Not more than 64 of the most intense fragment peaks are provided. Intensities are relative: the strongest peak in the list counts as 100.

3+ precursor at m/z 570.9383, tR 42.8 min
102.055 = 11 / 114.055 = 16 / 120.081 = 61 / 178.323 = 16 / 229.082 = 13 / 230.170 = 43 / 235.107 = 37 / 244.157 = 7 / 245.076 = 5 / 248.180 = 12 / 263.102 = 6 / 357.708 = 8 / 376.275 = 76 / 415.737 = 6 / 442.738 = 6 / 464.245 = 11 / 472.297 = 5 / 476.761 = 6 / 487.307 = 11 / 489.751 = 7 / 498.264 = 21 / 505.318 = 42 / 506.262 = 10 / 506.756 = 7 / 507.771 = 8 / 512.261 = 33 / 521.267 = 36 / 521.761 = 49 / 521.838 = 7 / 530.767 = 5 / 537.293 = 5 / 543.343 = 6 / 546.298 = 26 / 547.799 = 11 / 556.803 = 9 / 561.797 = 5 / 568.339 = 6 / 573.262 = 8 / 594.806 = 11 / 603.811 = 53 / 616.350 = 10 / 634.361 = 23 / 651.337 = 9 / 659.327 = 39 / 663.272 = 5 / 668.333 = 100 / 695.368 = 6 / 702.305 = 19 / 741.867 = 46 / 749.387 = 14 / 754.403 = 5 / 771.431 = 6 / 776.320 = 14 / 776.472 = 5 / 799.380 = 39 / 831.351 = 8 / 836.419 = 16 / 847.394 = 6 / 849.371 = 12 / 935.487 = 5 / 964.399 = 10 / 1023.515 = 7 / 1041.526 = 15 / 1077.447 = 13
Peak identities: 376.275: y1 | 505.318: y2 | 634.361: y3 | 749.387: y4 | 836.419: y5 | 935.487: y6 | 546.298: y7++ | 603.811: y8++ | 668.333: y9++ | 741.867: y10++ | 799.380: y11++ | 114.055: b1 | 229.082: b2 | 776.320: b6 | 1077.447: b9 | 487.307: y2-H2O | 244.157: y2-H2O++ | 616.350: y3-H2O | 537.293: y7-H2O++ | 594.806: y8-H2O++ | 659.327: y9-H2O++ | 235.107: int. DF-CO | 245.076: int. ED | 263.102: int. DF | 102.055: imm(E) | 120.081: imm(F) | 230.170: tag ion
Peptide candidates:
1. [+42.0106]-ADFEDRVSDEEK[+229.1629]: secure, 99%
Modifications: acetylation on the N-terminus and a TMT 6/10/11-plex tag on K12 | Elemental formula: C69[13C]4H112N17[15N]O29 | Intensity explained: 64% | Cleavages seen: 11 of 11 | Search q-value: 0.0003 | Protein match: F-actin-capping protein subunit alpha-1 (Capza1, P47753) | Protein positions: 2-13 | Species: Mus musculus

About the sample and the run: Sample source (organism): Mus musculus. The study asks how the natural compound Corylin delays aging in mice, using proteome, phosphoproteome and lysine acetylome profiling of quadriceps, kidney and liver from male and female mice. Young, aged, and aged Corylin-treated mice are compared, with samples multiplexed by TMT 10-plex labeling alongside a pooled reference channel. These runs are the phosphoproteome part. The sample: strain: C57BL/6J; material: quadriceps muscle; extract: TiO2 phosphopeptide enrichment (acetyl-lysine flow-through); sex: female; mixed groups: young, aged, aged + Corylin, pooled reference. Proteolytic enzyme: trypsin. Instrument = Orbitrap Fusion Lumos.